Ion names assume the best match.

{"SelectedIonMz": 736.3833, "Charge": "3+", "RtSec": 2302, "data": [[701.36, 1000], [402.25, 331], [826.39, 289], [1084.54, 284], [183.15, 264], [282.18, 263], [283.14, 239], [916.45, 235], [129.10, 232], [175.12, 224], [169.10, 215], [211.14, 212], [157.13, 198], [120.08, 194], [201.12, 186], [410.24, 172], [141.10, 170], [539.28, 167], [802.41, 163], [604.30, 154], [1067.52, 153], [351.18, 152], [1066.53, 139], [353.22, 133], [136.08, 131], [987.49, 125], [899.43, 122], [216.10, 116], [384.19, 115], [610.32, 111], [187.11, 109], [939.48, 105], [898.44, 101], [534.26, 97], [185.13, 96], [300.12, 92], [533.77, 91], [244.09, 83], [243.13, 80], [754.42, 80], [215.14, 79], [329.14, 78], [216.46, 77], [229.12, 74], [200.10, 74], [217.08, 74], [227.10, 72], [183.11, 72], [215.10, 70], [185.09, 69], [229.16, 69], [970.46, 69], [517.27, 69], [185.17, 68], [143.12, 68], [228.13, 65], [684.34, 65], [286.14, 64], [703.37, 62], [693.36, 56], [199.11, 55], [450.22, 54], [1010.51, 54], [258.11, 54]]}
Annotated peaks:
ion	m/z
internal-PA-28	141.10
a2	157.13
internal-PA	169.10
y1	175.12
internal-LP-28	183.15
internal-PS	185.09
b2	185.13
internal-DV-28	187.11
internal-TP	199.11
internal-AQ	200.10
internal-DL-28	201.12
internal-LP	211.14
internal-DV	215.10
internal-NT	216.10
internal-TD	217.08
internal-VQ	228.13
internal-DL	229.12
internal-QE	258.11
b3	282.18
internal-PAN	283.14
internal-PSD	300.12
internal-AQE	329.14
y6(2+)	351.18
internal-PANT	384.19
y3	402.25
internal-PLAQ	410.24
y4	517.27
y10-18(2+)	533.77
y10-17(2+)	534.26
internal-PLAQE	539.28
y5	604.30
internal-PLAQEA	610.32
y6-17	684.34
y6	701.36
y7	802.41
y8-18	898.44
y8-17	899.43
y8	916.45
y9-17	970.46
y9	987.49
b10	1010.51
y10-18	1066.53
y10-17	1067.52
y10	1084.54
Suggested sequence: ALPLAQEATDLPANTPSDVQR
Estimated probability: 99%
Molecular formula: C94H155N27O34 | Calculated mass: 2206.1230 Da | Matched intensity: 77% | Backbone bonds with an ion: 12 of 20 | From protein: Phosphoglycerate mutase-like protein (AA0117_g7219, A0A177DWC6) | Residues: 82-102 | Residues whose order the peaks leave open: A1-L2, L4-D10, V19-Q20

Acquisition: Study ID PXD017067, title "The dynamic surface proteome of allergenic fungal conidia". Live conidia washed in ammonium bicarbonate, shaved with trypsin for 5 min, filtered and dried; secreted proteins purified by C4 SPE and digested. Nano-RSLC C18 reversed-phase, Q Exactive Plus/HF, positive mode, Top10 DDA with HCD. Sample conditions: organism: Alternaria alternata; material: resting conidia. Proteolytic enzyme: trypsin.